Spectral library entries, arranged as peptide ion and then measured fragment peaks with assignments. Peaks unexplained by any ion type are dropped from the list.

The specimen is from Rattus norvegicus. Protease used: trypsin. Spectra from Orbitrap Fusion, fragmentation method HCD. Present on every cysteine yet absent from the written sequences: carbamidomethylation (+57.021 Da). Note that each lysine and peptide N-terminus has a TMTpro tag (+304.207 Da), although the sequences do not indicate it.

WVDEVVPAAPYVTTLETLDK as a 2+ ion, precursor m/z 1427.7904
141.102 28 (int. PA-CO)
169.097 60 (int. PA)
233.129 70 (int. PY-CO)
240.134 117 (int. PAA)
261.123 121 (int. PY)
305.214 293 (intact tag)
332.160 26 (int. APY)
344.145 41 (int. VDE)
360.192 146 (int. PYV)
443.213 25 (int. VDEV)
451.320 609 (y1+)
461.240 59 (int. PYVT)
463.299 293 (a1+)
491.294 632 (b1+)
500.250 68 (int. PAAPY)
562.287 31 (int. PYVTT)
562.367 51 (a2+)
566.347 235 (y2+)
590.362 347 (b2+)
599.319 85 (int. PAAPYV)
675.372 24 (int. PYVTTL)
679.431 163 (y3+)
705.389 615 (b3+)
780.479 243 (y4+)
806.437 157 (a4+)
834.432 975 (b4+)
905.505 206 (a5+)
909.522 120 (y5+)
915.492 29 (b5-H2O+)
933.500 999 (b5+)
1004.575 56 (a6+)
1014.557 29 (b6-H2O+)
1022.606 79 (y6+)
1032.568 726 (b6+)
1123.653 58 (y7+)
1200.659 63 (b8+)
1224.701 82 (y8+)
1271.694 49 (b9+)
1323.771 30 (y9+)
1583.886 63 (y11+)
1584.888 84 (y11+ 13C)
1823.014 42 (y14+)
1824.014 54 (y14+ 13C)
Reliability: 99%

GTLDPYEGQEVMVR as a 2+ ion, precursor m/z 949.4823
175.119 380 (y1+)
305.214 530 (intact tag)
315.130 84 (int. EGQ)
362.235 132 (b1+)
390.165 100 (int. PYE)
405.227 99 (y3+)
435.288 78 (a2+)
463.283 200 (b2+)
504.296 233 (y4+)
576.367 144 (b3+)
691.394 826 (b4+)
704.287 90 (int. PYEGQE)
818.418 238 (y7+)
1207.576 999 (y10+)
Reliability: 99%